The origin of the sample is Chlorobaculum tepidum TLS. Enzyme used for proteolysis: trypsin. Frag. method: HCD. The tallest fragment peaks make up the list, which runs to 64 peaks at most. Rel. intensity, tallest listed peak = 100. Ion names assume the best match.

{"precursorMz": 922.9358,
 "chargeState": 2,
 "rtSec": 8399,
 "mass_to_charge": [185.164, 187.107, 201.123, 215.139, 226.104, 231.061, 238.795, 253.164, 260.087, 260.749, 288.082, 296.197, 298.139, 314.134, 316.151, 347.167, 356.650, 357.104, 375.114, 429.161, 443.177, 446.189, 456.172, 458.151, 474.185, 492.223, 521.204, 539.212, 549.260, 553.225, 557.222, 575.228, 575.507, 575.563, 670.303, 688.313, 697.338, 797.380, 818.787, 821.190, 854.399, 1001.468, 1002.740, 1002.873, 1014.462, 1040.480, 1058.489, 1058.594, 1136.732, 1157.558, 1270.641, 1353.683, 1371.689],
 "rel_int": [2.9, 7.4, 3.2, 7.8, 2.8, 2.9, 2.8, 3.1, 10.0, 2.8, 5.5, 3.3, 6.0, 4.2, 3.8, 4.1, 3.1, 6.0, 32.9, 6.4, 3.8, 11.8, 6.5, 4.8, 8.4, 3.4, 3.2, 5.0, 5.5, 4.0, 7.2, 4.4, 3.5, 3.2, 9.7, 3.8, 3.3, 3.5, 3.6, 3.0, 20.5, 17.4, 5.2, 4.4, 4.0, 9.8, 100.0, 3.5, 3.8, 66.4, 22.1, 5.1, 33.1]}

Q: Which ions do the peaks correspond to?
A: 201.123: VT internal, 215.139: TL internal, 231.061: DD internal, 260.087: b3+, 288.082: GDD internal, 298.139: DVT-H2O internal, 316.151: DVT internal, 347.167: y3+, 357.104: b4-H2O+, 375.114: b4+, 446.189: a5+, 456.172: b5-H2O+, 474.185: b5+, 549.260: y5+, 557.222: b6-H2O+, 575.228: b6+, 670.303: b7-H2O+, 688.313: b7+, 797.380: y7+, 854.399: y8+, 1001.468: y9+, 1040.480: y10-H2O+, 1058.489: y10+, 1157.558: y11+, 1270.641: y12+, 1353.683: y13-H2O+, 1371.689: y13+

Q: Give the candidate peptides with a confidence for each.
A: SGDDVTLVGFGTFTTGDR (confident, 99%)

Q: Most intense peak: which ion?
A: m/z 1058.489 = y10+; the last 10 residues (GFGTFTTGDR), charge 1+.